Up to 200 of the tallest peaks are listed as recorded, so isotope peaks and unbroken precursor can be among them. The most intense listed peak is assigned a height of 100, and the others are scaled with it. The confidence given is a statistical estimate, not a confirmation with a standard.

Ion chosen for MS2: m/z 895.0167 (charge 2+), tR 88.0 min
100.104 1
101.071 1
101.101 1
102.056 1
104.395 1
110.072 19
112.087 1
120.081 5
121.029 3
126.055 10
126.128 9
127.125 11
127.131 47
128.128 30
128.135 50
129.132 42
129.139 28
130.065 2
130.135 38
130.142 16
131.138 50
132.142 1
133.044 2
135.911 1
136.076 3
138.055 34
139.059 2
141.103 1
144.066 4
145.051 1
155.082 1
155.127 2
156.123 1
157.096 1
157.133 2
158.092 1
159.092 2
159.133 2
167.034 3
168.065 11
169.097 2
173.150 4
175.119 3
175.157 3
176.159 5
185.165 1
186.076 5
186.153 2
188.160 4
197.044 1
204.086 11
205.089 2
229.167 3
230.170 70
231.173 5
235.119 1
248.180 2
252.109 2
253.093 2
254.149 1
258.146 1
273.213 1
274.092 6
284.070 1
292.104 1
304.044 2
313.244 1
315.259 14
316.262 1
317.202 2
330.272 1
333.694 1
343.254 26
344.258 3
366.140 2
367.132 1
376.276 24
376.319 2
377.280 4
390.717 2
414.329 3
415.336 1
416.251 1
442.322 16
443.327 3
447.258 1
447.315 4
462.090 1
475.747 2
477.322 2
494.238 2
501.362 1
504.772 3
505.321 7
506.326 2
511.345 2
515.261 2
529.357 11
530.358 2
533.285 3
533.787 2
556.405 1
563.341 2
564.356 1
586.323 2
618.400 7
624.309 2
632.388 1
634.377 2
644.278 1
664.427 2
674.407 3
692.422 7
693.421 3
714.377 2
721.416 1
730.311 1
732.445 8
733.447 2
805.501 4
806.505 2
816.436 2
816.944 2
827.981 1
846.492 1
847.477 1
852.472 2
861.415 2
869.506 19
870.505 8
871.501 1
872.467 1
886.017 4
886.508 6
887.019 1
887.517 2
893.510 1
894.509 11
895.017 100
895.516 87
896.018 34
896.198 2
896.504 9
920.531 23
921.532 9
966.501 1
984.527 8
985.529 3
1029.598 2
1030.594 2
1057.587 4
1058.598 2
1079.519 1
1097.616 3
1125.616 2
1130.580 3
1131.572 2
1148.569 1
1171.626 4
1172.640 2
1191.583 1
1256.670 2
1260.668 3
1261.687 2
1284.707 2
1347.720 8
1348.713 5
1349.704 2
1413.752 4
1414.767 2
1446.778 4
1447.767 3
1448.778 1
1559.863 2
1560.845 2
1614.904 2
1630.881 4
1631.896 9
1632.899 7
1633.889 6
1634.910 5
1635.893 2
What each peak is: 376.28 = y1+ +K(tmt), 505.32 = y2+ +E, 618.40 = y3+ +L, 732.45 = y4+ +N, 869.51 = y5+ +H, 984.53 = y6+ +D, 1097.62 = y7+ +L, 1260.67 = y8+ +Y, 1347.72 = y9+ +S, 1446.78 = y10+ +V, 343.25 = b1+ +(tmt)-L, 442.32 = b2+ +V, 529.36 = b3+ +S, 692.42 = b4+ +Y, 805.50 = b5+ +L, 920.53 = b6+ +D, 1057.59 = b7+ +H, 1171.63 = b8+ +N, 586.32 = b8++, 1284.71 = b9+ +L, 1413.75 = b10+ +E, 852.47 = y5-NH3+, 966.50 = y6-H2O+, 511.35 = b3-H2O+, 674.41 = b4-H2O+, 315.26 = a1+, 414.33 = a2+, 501.36 = a3+, 664.43 = a4+, 1029.60 = a7+, 886.02 = parent-H2O++, 886.51 = parent-NH3++, 895.02 = parent++, 252.11 = internal-HN, 253.09 = internal-DH, 494.24 = internal-HNLE, 102.06 = imm E, 110.07 = imm H, 136.08 = imm Y, 230.17 = cleaved tag, 126.13 = reporter ion, 127.13 = reporter ion, 127.13 = reporter ion, 128.13 = reporter ion, 128.14 = reporter ion, 129.13 = reporter ion, 129.14 = reporter ion, 130.14 = reporter ion, 130.14 = reporter ion, 131.14 = reporter ion, 132.14 = reporter ion isotope, 231.17 = cleaved tag isotope, 316.26 = a1+ isotope, 344.26 = b1+ isotope, 377.28 = y1+ isotope, 415.34 = a2+ isotope, 443.33 = b2+ isotope, 506.33 = y2+ isotope, 530.36 = b3+ isotope, 693.42 = b4+ isotope, 733.45 = y4+ isotope, 806.51 = b5+ isotope, 870.51 = y5+ isotope, 895.52 = parent++ isotope, 896.02 = parent++ 2nd isotope, 921.53 = b6+ isotope, 985.53 = y6+ isotope, 1030.59 = a7+ isotope, 1058.60 = b7+ isotope, 1348.71 = y9+ isotope, 1414.77 = b10+ isotope
ID: (tmt)-LVSYLDHNLEK(tmt)
Match confidence: very strong, 99%
PTMs: a TMT 6/10/11-plex tag on the N-terminus and a TMT 6/10/11-plex tag on K11 | Chemical formula: C76[13C]8H135N17[15N]2O23 | Calculated monoisotopic mass: 1788.0187 Da | Intensity explained: 75% | Cleavages seen: 10 of 10 | Observed mass: 1788.019 Da | Residues whose order the peaks leave open: none

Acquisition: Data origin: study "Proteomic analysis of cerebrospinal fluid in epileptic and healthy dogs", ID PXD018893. Sample species: Canis lupus familiaris. The sample: material: cerebrospinal fluid. Cleavage enzyme: trypsin. For these measurements the instrument was Q Exactive Plus.